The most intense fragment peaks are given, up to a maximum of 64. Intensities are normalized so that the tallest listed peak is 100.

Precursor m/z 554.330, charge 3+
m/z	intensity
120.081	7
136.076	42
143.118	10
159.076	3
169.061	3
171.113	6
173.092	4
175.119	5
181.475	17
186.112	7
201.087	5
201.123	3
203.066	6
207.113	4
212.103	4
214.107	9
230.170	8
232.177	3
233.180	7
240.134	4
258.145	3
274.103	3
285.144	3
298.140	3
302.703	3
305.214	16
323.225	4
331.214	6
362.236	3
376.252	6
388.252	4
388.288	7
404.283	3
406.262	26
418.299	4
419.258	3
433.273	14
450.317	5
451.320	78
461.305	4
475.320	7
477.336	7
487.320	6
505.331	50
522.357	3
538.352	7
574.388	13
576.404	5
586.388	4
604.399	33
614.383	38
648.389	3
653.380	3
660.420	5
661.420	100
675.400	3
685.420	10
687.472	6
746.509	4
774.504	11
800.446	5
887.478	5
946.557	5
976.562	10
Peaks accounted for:
b4 661.42
y1 451.32
b2 505.33
Y immonium 136.08
y2 614.38
b3 604.40
b1 406.26
cleaved tag 305.21
b5 774.50
y3 685.42
b7 976.56
int GL-CO 143.12
a2 477.34
b2-H2O 487.32
int GL 171.11
int SD 203.07
a3 576.40
y4 800.45
y5 887.48
a5 746.51
b3-H2O 586.39
int GLS-H2O 240.13
int SDA 274.10
int GLS 258.15
int LS 201.12
Peptide call: [TMTpro]-TVVGLSDAYK[TMTpro]
Estimated probability: 99%
Modified residues: a TMTpro tag on the N-terminus and a TMTpro tag on K10
Formula: C63[13C]14H127N13[15N]4O22
Theoretical neutral mass: 1659.9693 Da
Intensity explained: 70%
Cleavages seen: 9 of 9
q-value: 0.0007
Source protein: Coiled-coil domain-containing protein 93 (Ccdc93, Q7TQK5)
Protein's organism: Mus musculus
Precursor neutral mass: 1659.968 Da

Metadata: Species listed for the study: Homo sapiens and Mus musculus. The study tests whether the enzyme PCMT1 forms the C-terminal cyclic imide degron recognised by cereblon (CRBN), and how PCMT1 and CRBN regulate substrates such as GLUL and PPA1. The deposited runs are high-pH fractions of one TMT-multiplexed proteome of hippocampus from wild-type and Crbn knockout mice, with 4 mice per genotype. Experimental condition: run type: fraction series; material: hippocampus; tmt channels: wild type and Crbn knockout mice (4 each); fraction: 14. The protein sample was treated with trypsin for digestion. Instrument and fragmentation method: Orbitrap Eclipse, HCD.